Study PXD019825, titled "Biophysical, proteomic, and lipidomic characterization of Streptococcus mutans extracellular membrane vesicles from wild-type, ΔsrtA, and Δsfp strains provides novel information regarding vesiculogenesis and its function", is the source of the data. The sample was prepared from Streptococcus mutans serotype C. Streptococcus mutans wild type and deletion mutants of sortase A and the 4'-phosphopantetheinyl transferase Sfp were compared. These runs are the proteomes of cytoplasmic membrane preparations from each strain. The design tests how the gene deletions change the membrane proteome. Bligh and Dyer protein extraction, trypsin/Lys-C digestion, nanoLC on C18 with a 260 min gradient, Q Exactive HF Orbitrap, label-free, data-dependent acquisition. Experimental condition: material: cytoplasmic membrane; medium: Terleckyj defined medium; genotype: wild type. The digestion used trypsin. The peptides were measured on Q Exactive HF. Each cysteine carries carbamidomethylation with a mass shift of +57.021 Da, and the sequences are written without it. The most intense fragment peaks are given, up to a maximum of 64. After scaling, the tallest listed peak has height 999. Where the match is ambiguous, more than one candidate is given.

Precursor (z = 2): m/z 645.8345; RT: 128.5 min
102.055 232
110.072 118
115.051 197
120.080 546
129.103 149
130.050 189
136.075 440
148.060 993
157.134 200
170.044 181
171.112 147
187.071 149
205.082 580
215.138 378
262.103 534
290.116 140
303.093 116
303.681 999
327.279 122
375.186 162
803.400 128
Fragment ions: y1 (148.060), y2 (205.082), y3 (262.103), y4 (375.186), b8 (803.400), y1-H2O (130.050), y2-H2O (187.071), a1 (102.055), a2 (215.138), GG internal (115.051), LG internal (171.112), SMA internal (290.116)
Assignment: EISLSMAALLGGE
Estimated probability: 90%
Formula: C55H95N13O20S | Precursor mass error: +0.6 ppm | Bond coverage: 5 of 12 | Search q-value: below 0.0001 | Order taken from the database: E1-A8